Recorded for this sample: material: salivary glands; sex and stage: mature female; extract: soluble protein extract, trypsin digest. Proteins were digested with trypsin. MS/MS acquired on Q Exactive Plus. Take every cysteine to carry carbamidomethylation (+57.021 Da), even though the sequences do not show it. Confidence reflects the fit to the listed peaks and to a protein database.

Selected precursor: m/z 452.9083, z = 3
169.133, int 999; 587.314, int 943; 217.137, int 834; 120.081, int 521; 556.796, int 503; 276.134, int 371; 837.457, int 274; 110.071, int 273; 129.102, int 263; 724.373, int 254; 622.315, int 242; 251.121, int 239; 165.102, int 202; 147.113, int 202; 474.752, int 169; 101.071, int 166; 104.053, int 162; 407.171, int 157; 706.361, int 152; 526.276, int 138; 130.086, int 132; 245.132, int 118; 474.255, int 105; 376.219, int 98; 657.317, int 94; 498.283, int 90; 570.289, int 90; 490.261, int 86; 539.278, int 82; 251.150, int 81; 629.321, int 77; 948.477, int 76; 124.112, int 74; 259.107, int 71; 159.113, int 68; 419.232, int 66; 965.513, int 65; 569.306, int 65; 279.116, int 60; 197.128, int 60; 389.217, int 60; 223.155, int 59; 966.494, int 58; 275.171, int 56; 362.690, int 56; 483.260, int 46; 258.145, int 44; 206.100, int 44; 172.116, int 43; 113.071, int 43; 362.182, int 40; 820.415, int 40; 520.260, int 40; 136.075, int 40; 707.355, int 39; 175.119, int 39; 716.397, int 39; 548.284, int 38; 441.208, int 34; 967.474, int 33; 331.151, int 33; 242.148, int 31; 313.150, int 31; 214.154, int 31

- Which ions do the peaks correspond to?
  147.113: y(1)+ +K, 275.171: y(2)+ +Q, 376.219: y(3)+ +T, 490.261: y(4)+ +N, 587.314: y(5)+ +P, 724.373: y(6)+ +H, 362.690: y(6)++, 837.457: y(7)+ +L, 419.232: y(7)++, 965.513: y(8)+ +Q, 483.260: y(8)++, 556.796: y(9)++ +F, 622.315: y(10)++ +M, 245.132: b(2)+ +IM, 520.260: b(4)+ +FQ, 129.102: y(1)-H2O+, 130.086: y(1)-NH3+, 258.145: y(2)-NH3+, 569.306: y(5)-H2O+, 570.289: y(5)-NH3+, 706.361: y(6)-H2O+, 474.255: y(8)-H2O++, 474.752: y(8)-NH3++, 548.284: y(9)-NH3++, 217.137: a(2)+, 214.154: internal-QL-CO, 223.155: internal-LH-CO, 242.148: internal-QL, 251.121: internal-MF-CO, 251.150: internal-LH, 276.134: internal-FQ, 279.116: internal-MF, 313.150: internal-PNT, 389.217: internal-FQL, 441.208: internal-PNTQ, 526.276: internal-FQLH, 101.071: imm Q, 104.053: imm M, 110.071: imm H, 120.081: imm F

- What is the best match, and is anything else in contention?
  IMFQLHPNTQK
Chance of being right: 99%

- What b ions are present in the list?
  b2 and b4.

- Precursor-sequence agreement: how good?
  By calculation the m/z is 452.9079, which means an error of +0.8 ppm.